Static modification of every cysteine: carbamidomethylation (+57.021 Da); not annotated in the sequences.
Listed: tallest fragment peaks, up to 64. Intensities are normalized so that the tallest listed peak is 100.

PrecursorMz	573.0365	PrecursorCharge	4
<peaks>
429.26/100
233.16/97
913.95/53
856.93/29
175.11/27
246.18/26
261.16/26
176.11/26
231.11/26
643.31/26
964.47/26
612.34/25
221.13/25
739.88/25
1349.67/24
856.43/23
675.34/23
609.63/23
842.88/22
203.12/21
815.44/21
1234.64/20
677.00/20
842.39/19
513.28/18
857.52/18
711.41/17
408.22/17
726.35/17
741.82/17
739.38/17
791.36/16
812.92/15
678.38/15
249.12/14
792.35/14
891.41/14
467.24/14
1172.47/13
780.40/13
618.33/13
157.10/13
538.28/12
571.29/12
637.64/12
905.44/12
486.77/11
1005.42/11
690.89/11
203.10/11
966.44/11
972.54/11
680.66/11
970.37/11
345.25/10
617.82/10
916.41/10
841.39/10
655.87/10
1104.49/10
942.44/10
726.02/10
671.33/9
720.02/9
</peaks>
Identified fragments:
| m/z | ion |
|---|---|
| 246.18 | y2 |
| 345.25 | y3 |
| 857.52 | y7 |
| 429.26 | y7^2+ |
| 972.54 | y8 |
| 486.77 | y8^2+ |
| 1234.64 | y10 |
| 617.82 | y10^2+ |
| 1349.67 | y11 |
| 675.34 | y11^2+ |
| 739.38 | y12^2+ |
| 812.92 | y13^2+ |
| 856.43 | y14^2+ |
| 571.29 | y14^3+ |
| 913.95 | y15^2+ |
| 609.63 | y15^3+ |
| 964.47 | y16^2+ |
| 643.31 | y16^3+ |
| 677.00 | y17^3+ |
| 726.02 | y18^3+ |
| 261.16 | b2 |
| 905.44 | y15-NH3^2+ |
| 233.16 | a2 |
| 175.11 | int TT-CO |
| 203.10 | int TT |
| 221.13 | int FT-CO |
| 231.11 | int FT-H2O |
| 249.12 | int FT |
| 513.28 | int QRVE |
| 618.33 | y10^2+ 13C |
| 726.35 | y18^3+ 13C |
| 739.88 | y12^2+ 13C |
| 856.93 | y14^2+ 13C |
Candidates: {"IFTTN[Deamidated]SFKDFDDQRVEVVK": 0.98}
Elemental formula: C103H157N25O34 | Precursor error: -6.8 ppm | Intensity explained: 65% | Bond coverage: 13 of 18 | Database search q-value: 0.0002 | From protein: Ribose-phosphate pyrophosphokinase (Fjoh_0755, A5FLY3) | Organism: Flavobacterium johnsoniae | Residues whose order the peaks leave open: F10-D11, Q13-E16, V18-K19

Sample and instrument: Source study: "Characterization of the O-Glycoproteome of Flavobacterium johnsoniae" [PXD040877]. The sample comes from Flavobacterium johnsoniae UW101. Protease for the digest: trypsin. Instrument used: Orbitrap Fusion Lumos.